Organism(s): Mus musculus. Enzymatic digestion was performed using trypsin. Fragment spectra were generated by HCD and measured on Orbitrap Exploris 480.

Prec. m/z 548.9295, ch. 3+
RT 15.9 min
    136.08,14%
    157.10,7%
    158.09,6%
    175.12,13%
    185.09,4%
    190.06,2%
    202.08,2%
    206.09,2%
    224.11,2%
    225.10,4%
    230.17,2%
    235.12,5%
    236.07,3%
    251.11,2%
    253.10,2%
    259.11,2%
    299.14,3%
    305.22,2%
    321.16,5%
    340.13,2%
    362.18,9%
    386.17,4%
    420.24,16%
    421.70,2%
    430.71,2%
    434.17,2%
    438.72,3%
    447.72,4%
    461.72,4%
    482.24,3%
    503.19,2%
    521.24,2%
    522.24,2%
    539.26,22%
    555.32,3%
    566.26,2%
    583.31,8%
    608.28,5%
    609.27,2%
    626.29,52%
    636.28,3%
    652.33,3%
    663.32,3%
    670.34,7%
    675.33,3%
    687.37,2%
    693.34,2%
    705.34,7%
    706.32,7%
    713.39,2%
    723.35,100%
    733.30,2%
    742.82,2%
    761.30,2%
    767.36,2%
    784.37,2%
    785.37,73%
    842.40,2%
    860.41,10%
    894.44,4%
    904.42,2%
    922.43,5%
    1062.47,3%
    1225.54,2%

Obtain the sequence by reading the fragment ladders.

Taking the precursor at m/z 548.9295 with its charge of 3+, we get a neutral mass of 1643.767 Da.

y-ion series, C-terminus onward, starting at 19.018 (water plus a proton):
y1 175.12: +156.10 = R
y ion 482.24: +307.12 = a gap that this step does not resolve
y ion 539.26: +57.02 = G
y ion 626.29: +87.03 = S
y ion 723.35: +97.06 = P
y ion 860.41: +137.06 = H
y ion 1062.47: +202.06 = a gap that fits A + M, or C + V, or D + S (order open)
y ion 1225.54: +163.07 = Y
From: last y ion; to: whole peptide (MH+); difference: 419.23 = D with the terminal +304.21

b ladder, read from the N-terminal end, beginning with a proton (1.007):
b1 420.24: +419.23 = D with the terminal +304.21
b2 583.31: +163.07 = Y
b3 670.34: +87.03 = S
b4 785.37: +115.03 = D
b5 922.43: +137.06 = H

From these steps alone: (+304.21)-DYSDHPSG[307.12 Da]R.

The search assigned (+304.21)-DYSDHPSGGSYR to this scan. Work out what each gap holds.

307.12 = GSY (calculated 307.117)
The whole peptide comes to 1643.750 Da, against 1643.767 measured.

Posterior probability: 0.99
Annotation: 136.08 imm(Y), 157.10 internal-PS-CO, 158.09 y1-NH3, 175.12 y1, 185.09 internal-PS, 202.08 internal-SGG, 225.10 internal-DH-CO, 235.12 internal-HP, 251.11 internal-YS, 253.10 internal-DH, 299.14 internal-PSGG, 305.22 cleaved tag, 321.16 y2-NH3, 340.13 internal-SDH, 362.18 y7^2, 386.17 internal-PSGGS, 420.24 b1, 421.70 y8-H2O^2, 430.71 y8^2, 461.72 b5^2, 482.24 y4, 503.19 internal-YSDH, 522.24 y5-NH3, 539.26 y5, 555.32 a2, 583.31 b2, 608.28 y6-H2O, 609.27 y6-NH3, 626.29 y6, 652.33 b3-H2O, 670.34 b3, 705.34 y7-H2O, 706.32 y7-NH3, 723.35 y7, 767.36 b4-H2O, 785.37 b4, 842.40 y8-H2O, 860.41 y8, 894.44 a5, 904.42 b5-H2O, 922.43 b5, 1062.47 y10, 1225.54 y11